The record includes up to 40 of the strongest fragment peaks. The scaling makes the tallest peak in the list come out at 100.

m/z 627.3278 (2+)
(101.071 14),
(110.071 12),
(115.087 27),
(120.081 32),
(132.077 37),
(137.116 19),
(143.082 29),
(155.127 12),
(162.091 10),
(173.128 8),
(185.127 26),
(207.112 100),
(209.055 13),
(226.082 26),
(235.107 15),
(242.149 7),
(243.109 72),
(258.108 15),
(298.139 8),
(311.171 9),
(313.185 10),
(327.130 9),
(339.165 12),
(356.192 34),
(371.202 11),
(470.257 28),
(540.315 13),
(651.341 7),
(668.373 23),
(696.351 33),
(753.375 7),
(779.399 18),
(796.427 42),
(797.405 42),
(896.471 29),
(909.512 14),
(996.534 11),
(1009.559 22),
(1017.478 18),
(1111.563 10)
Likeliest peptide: AADSLQQNLQR(+10.01)
Chance of being right: 99%
PTMs: a heavy SILAC label on R11
Molecular formula: C44[13C]6H86N14[15N]4O19
Theoretical neutral mass: 1252.6399 Da
Explained intensity: 34%
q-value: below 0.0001
Organism: Homo sapiens
Order not fixed by the main ion series: N8-L9
Fragment annotation:
101.071	imm. Q
115.087	a2
143.082	b2
185.127	y1
258.108	b3
313.185	y2
327.130	b4-H2O
356.192	internal QNL
540.315	y4
651.341	y5-NH3
668.373	y5
779.399	y6-NH3
796.427	y6
909.512	y7
996.534	y8
1111.563	y9

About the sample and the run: The sample is from Homo sapiens. SILAC-labelled 293T nuclear extract; pull-down with biotinylated H2A or H2AK119ub1 mononucleosomes on streptavidin beads; light and heavy eluates combined, in-gel digested; nano-LC-MS/MS on Easy nLC 1000 with Q Exactive. Protein cleavage by trypsin. MS instrument: Q Exactive | fragmentation: HCD.